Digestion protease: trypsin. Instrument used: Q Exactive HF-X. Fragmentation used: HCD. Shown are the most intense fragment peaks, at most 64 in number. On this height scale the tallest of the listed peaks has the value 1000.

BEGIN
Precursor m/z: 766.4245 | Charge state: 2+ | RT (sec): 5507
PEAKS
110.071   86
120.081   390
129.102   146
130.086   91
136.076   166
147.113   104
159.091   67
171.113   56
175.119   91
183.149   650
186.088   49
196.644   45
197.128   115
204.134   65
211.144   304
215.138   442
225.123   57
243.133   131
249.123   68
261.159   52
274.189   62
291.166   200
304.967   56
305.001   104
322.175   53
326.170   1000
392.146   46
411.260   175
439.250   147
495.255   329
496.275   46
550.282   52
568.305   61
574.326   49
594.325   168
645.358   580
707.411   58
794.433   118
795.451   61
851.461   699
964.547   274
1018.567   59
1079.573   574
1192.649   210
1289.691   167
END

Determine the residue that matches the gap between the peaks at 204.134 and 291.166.
Here the gap is 87.032, a match for serine (S) with its residue mass of 87.032.

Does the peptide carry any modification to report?
None to report.

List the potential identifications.
ELPLDIGSIVGFSGK, 0.99

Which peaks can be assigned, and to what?
147.113 -> y_1 +K | 204.134 -> y_2 +G | 291.166 -> y_3 +S | 495.255 -> y_5 +GF | 594.325 -> y_6 +V | 707.411 -> y_7 +I | 794.433 -> y_8 +S | 851.461 -> y_9 +G | 964.547 -> y_10 +I | 1079.573 -> y_11 +D | 1192.649 -> y_12 +L | 645.358 -> y_13^2+ +P | 243.133 -> b_2 +EL | 568.305 -> b_5 +PLD | 129.102 -> y_1-H2O | 130.086 -> y_1-NH3 | 225.123 -> b_2-H2O | 322.175 -> b_3-H2O | 550.282 -> b_5-H2O | 215.138 -> a_2 | 171.113 -> internal-IG | 183.149 -> internal-LP-CO | 211.144 -> internal-LP | 326.170 -> internal-PLD | 496.275 -> internal-PLDIG | 120.081 -> imm. F